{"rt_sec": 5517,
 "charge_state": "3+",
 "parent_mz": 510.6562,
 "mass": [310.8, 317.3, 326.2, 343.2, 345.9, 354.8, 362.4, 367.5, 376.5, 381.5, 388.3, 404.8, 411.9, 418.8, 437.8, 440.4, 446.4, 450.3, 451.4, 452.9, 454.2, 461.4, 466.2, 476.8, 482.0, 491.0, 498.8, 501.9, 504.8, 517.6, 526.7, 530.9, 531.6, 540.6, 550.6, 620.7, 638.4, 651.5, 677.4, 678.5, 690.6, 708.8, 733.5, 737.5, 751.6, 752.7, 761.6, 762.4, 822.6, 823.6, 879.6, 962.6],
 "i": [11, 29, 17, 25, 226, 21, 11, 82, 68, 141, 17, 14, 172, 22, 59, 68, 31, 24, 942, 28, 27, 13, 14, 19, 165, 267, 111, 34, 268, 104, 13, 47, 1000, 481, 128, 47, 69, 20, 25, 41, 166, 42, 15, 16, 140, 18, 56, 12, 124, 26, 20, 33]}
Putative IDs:
1) (+304.21)-VFSIAGTVK(+304.21): very strong
Modified residues: a TMTpro tag on the N-terminus and a TMTpro tag on K9
Elemental formula: C59[13C]14H122N12[15N]4O18
Precursor mass error: -0.4 ppm
Explained intensity: 75%
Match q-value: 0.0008
Specificity: one end was not made by the enzyme
Matched peaks:
| m/z | ion |
|---|---|
| 345.9 | y4-H2O 2+ |
| 354.8 | y4 2+ |
| 367.5 | b4-H2O 2+ |
| 381.5 | y5-H2O 2+ |
| 411.9 | b5 2+ |
| 440.4 | b6 2+ |
| 451.4 | y1 |
| 504.8 | prec-H2O 3+ |
| 531.6 | b8-H2O 2+ |
| 540.6 | b8 2+ |
| 550.6 | y2 |
| 638.4 | b3 |
| 651.5 | y3 |
| 690.6 | y4-H2O |
| 751.6 | b4 |
| 752.7 | b4 isotope |
| 761.6 | y5-H2O |
| 762.4 | y5-H2O isotope |
| 822.6 | b5 |
| 823.6 | b5 isotope |
| 879.6 | b6 |

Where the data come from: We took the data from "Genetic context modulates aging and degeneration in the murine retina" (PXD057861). The analysed material came from Mus musculus. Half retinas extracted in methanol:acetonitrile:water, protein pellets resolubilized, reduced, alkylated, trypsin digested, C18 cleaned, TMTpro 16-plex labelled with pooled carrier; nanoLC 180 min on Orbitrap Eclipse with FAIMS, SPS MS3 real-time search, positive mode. Recorded for this sample: material: retina; mixed conditions: nine mouse strains at 4, 12 and 18 months, both sexes, plus pooled carrier channel. Protease used: trypsin. MS instrument: Orbitrap Eclipse | fragmentation: CID. Fragment masses are of low resolution, good to about 0.5 m/z.